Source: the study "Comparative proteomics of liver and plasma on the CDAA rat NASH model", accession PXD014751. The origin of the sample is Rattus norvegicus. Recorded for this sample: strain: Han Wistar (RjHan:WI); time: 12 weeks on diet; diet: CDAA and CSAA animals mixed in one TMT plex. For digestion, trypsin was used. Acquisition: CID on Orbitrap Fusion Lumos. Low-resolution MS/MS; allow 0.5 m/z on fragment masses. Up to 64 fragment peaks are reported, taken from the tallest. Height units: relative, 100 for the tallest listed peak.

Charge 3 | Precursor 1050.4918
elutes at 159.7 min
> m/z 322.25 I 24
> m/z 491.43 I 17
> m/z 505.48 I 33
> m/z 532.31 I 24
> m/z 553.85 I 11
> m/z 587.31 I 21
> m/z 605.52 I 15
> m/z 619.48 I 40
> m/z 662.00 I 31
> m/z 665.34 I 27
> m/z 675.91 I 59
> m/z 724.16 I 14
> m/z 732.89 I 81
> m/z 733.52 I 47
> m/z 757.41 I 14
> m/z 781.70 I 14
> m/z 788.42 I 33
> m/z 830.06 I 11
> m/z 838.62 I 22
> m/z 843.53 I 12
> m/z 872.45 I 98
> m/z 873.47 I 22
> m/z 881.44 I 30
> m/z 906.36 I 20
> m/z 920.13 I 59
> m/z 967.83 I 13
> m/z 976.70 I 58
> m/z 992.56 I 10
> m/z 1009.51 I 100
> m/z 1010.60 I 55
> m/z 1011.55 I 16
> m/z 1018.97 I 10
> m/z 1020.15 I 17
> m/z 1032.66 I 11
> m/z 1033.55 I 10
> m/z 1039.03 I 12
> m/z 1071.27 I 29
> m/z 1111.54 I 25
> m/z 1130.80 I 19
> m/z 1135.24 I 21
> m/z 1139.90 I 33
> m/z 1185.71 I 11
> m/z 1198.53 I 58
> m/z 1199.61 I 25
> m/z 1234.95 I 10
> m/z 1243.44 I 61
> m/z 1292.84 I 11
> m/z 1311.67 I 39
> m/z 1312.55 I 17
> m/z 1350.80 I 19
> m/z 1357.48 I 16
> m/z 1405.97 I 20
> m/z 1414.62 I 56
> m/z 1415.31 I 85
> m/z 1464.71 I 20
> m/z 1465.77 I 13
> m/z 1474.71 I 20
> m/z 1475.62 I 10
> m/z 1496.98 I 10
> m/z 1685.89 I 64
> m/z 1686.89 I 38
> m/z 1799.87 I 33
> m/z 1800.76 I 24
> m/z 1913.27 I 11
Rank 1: (+229.16)-STNPQDHPMINPNYLSTETDVEDFR (99%)
Calculated mass: 3148.4610 Da
Explained intensity: 77%
Peak labels:
> m/z 322.25 I 24 y2+
> m/z 491.43 I 17 unassigned
> m/z 505.48 I 33 b7++
> m/z 532.31 I 24 b3+
> m/z 553.85 I 11 b8++
> m/z 587.31 I 21 unassigned
> m/z 605.52 I 15 unassigned
> m/z 619.48 I 40 b9++
> m/z 662.00 I 31 unassigned
> m/z 665.34 I 27 y5+
> m/z 675.91 I 59 b10++
> m/z 724.16 I 14 unassigned
> m/z 732.89 I 81 b11++
> m/z 733.52 I 47 unassigned
> m/z 757.41 I 14 b5+
> m/z 781.70 I 14 b12++
> m/z 788.42 I 33 unassigned
> m/z 830.06 I 11 unassigned
> m/z 838.62 I 22 b13++
> m/z 843.53 I 12 y14++
> m/z 872.45 I 98 b6+
> m/z 873.47 I 22 b6+ isotope
> m/z 881.44 I 30 y7+
> m/z 906.36 I 20 unassigned
> m/z 920.13 I 59 b14++
> m/z 967.83 I 13 unassigned
> m/z 976.70 I 58 b15++
> m/z 992.56 I 10 b7-NH3+ or y8-H2O+
> m/z 1009.51 I 100 b7+
> m/z 1010.60 I 55 b7+ isotope
> m/z 1011.55 I 16 unassigned
> m/z 1018.97 I 10 unassigned
> m/z 1020.15 I 17 b16++
> m/z 1032.66 I 11 unassigned
> m/z 1033.55 I 10 unassigned
> m/z 1039.03 I 12 unassigned
> m/z 1071.27 I 29 y18++
> m/z 1111.54 I 25 y9+
> m/z 1130.80 I 19 y19-H2O++
> m/z 1135.24 I 21 b18++
> m/z 1139.90 I 33 y19++
> m/z 1185.71 I 11 b19++
> m/z 1198.53 I 58 y10+
> m/z 1199.61 I 25 y10+ isotope
> m/z 1234.95 I 10 unassigned
> m/z 1243.44 I 61 b20++
> m/z 1292.84 I 11 b21++
> m/z 1311.67 I 39 y11+
> m/z 1312.55 I 17 y11+ isotope
> m/z 1350.80 I 19 b10+
> m/z 1357.48 I 16 unassigned
> m/z 1405.97 I 20 unassigned
> m/z 1414.62 I 56 b23++
> m/z 1415.31 I 85 unassigned
> m/z 1464.71 I 20 b11+
> m/z 1465.77 I 13 b11+ isotope
> m/z 1474.71 I 20 y12+
> m/z 1475.62 I 10 y12+ isotope
> m/z 1496.98 I 10 unassigned
> m/z 1685.89 I 64 y14+
> m/z 1686.89 I 38 y14+ isotope
> m/z 1799.87 I 33 y15+
> m/z 1800.76 I 24 y15+ isotope
> m/z 1913.27 I 11 unassigned